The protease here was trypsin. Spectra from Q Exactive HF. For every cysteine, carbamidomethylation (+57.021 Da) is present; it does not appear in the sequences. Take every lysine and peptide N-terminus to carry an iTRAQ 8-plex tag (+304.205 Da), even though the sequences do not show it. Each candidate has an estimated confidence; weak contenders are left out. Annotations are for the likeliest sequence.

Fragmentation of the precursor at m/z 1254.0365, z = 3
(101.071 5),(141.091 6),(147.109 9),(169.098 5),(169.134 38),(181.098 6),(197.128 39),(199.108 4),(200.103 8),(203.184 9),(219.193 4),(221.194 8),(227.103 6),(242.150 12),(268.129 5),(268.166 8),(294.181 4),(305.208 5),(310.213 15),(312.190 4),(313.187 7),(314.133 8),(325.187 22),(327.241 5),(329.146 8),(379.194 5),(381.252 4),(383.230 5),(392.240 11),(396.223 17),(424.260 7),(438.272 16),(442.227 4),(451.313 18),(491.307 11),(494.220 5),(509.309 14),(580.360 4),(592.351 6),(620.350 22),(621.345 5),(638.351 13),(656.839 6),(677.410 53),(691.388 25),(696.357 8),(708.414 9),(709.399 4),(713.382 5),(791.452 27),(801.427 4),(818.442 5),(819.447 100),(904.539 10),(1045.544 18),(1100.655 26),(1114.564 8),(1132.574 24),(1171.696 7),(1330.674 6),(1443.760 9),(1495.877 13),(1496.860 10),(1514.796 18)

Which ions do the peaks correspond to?
451.313: y1
580.360: y2
677.410: y3
791.452: y4
904.539: y5
1100.655: y7
1171.696: y8
1495.877: y11
392.240: b1
491.307: b2
620.350: b3
691.388: b4
819.447: b5
1045.544: b7
1132.574: b8
1330.674: b10
1443.760: b11
1514.796: b12
801.427: b5-H2O
1114.564: b8-H2O
592.351: a3
169.098: internal AP
169.134: internal PV-CO
181.098: internal PT-H2O
197.128: internal PV
199.108: internal PT
200.103: internal AQ
227.103: internal PE
242.150: internal LQ
268.166: internal APV
294.181: internal PTL-H2O
310.213: internal PVL
312.190: internal PTL
313.187: internal LQA
314.133: internal PES
325.187: internal PVQ
329.146: internal EAQ
383.230: internal PTLA
396.223: internal PVQA
438.272: internal PVLQ
442.227: internal LQAE
509.309: internal PVLQA
638.351: internal PVLQAE
101.071: imm(Q)

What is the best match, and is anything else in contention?
SVEAQPESPTLAPVLQAEIPVQAPVLNPEK
Assignment confidence: high, 99%
Also possible: none

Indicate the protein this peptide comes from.
Vitronectin (VTN, A0A8C2RZH5), residues 137 to 166 (shared; other genes: 1).

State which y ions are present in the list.
y1, y2, y3, y4, y5, y7, y8 and y11.

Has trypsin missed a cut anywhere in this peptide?
None.